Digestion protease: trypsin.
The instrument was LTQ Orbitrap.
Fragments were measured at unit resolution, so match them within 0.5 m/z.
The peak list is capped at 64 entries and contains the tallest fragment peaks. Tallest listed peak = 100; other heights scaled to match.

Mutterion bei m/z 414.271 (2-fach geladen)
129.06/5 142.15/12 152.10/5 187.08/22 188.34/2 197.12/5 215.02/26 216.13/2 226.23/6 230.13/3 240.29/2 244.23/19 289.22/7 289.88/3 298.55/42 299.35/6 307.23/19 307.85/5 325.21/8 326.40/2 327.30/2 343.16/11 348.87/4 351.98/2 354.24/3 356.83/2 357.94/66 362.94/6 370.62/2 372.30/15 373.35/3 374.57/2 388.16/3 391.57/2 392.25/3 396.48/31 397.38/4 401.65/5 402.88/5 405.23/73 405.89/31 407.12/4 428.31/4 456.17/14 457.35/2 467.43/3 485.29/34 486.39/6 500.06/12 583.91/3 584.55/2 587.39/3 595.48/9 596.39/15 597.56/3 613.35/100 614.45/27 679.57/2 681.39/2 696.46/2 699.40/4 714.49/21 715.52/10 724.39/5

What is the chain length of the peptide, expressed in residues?
It has 7 residues.

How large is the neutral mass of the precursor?
Take the m/z, subtract 1.00728, multiply what remains by 2, and you get 826.527 Da.

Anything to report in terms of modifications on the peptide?
No.

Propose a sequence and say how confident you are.
ITQLKPK - 99%

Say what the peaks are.
129.06	y1-18
187.08	a2
197.12	b2-18
215.02	b2
244.23	y2
307.23	y5(2+)
325.21	b3-18
343.16	b3
354.24	y3-18
357.94	y6(2+)
372.30	y3
373.35	y3 isotope
405.23	p-18(2+)
456.17	b4
457.35	b4 isotope
485.29	y4
486.39	y4 isotope
596.39	y5-17
597.56	y5-17 isotope
613.35	y5
614.45	y5 isotope
681.39	b6
696.46	y6-18
714.49	y6
715.52	y6 isotope

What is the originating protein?
Proteasome subunit beta (OsPBB1, Q9LST8), residues 255 to 261.

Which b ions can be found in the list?
b2, b3, b4 and b6.

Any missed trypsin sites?
It has none.